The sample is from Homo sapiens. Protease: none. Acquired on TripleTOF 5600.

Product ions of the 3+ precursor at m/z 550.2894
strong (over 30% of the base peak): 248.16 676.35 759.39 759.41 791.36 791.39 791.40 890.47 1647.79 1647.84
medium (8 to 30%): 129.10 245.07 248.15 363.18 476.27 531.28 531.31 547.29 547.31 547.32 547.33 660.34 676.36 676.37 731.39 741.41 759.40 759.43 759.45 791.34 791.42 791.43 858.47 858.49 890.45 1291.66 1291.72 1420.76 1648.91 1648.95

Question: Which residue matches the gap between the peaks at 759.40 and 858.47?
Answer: Taking the difference yields 99.07, in agreement with valine (V), residue mass 99.07.

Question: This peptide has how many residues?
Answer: It contains 15 residues.

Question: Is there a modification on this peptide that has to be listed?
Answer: No, nothing to report.

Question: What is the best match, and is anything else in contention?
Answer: VEKMTGLVDEAIDTK (99%)

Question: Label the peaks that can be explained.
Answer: 129.10 -> y1-H2O+, 248.16 -> y2+, 363.18 -> y3+, 476.27 -> y4+, 547.31 -> y5+, 676.35 -> y6+, 741.41 -> b7-H2O+, 759.40 -> b7+, 791.39 -> y7+, 858.47 -> b8+, 890.45 -> y8+, 1420.76 -> y13+

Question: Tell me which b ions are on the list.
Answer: b7 and b8.

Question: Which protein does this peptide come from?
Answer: Vinculin (VCL, P18206), residues 706 to 720.

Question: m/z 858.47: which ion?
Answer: It is b8+ at m/z 858.47: the first 8 residues (VEKMTGLV), charge 1+.